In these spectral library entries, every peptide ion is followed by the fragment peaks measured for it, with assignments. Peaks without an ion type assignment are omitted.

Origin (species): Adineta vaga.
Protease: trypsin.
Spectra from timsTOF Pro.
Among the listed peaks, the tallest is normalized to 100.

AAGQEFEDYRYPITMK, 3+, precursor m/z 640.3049
888.919:100% (y14(2+)); 796.379:71% (y12(2+)); 731.856:56% (y11(2+))
536.288:28% (y8(2+)); 658.320:25% (y10(2+)); 924.437:22% (y15(2+))
860.407:20% (y13(2+)); 851.896:18% (y13-NH3(2+)); 379.203:18% (y3)
593.804:17% (y9(2+)); 880.408:17% (y14-NH3(2+)); 589.340:12% (y5)
787.875:12% (y12-NH3(2+)); 787.378:10% (y12-H2O(2+)); 1071.562:7% (y8)
616.963:6% (y15(3+)+i); 328.163:6% (b4); 574.278:6% (y13(3+)+i)
315.128:5% (int(GQE)); 879.914:5% (y14-H2O(2+)); 1186.581:5% (y9)
616.627:5% (y15(3+)); 573.940:4% (y13(3+)); 649.311:4% (y10-H2O(2+))
908.500:4% (y7)
Probability: 99%